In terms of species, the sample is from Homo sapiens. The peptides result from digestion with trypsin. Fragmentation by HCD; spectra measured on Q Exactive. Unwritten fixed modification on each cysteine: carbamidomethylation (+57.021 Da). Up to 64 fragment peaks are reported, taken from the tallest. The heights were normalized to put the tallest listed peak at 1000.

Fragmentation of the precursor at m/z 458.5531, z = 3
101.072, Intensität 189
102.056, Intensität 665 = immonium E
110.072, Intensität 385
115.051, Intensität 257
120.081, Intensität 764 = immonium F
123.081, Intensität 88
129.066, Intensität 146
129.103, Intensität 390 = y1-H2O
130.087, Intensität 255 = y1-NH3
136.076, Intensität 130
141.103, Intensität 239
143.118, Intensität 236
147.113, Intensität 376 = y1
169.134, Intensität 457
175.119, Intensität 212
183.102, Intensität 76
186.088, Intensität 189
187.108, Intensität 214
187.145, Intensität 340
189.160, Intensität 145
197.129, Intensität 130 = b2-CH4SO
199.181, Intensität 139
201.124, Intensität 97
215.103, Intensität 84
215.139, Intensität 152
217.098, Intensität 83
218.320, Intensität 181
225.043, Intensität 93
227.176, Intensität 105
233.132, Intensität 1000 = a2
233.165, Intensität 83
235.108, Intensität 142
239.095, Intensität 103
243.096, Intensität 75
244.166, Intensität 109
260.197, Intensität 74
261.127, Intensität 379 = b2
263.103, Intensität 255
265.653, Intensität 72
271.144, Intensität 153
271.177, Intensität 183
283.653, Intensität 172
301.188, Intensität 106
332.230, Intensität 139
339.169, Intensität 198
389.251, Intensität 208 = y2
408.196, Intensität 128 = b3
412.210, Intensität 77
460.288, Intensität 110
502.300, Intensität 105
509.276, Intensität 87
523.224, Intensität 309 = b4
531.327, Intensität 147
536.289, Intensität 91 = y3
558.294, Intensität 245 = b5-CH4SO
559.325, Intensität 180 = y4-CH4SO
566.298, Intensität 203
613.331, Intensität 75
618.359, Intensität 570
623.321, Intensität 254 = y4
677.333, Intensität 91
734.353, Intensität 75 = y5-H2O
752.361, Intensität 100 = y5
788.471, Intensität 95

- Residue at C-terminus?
  Lysine, symbol K.

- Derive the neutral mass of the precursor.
  1372.637 Da, from (m/z − 1.00728) × 3.

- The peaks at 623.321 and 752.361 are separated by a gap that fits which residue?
  The residue mass of glutamate (E) is 129.043, which matches the gap of 129.040.

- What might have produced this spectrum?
  M[Oxidation]IFDVESM[Oxidation]K[GG]K
Est. probability: 99%
Other possibilities: none

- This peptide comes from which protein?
  Poly [ADP-ribose] polymerase 1 (PARP1, P09874), residues 675 to 684.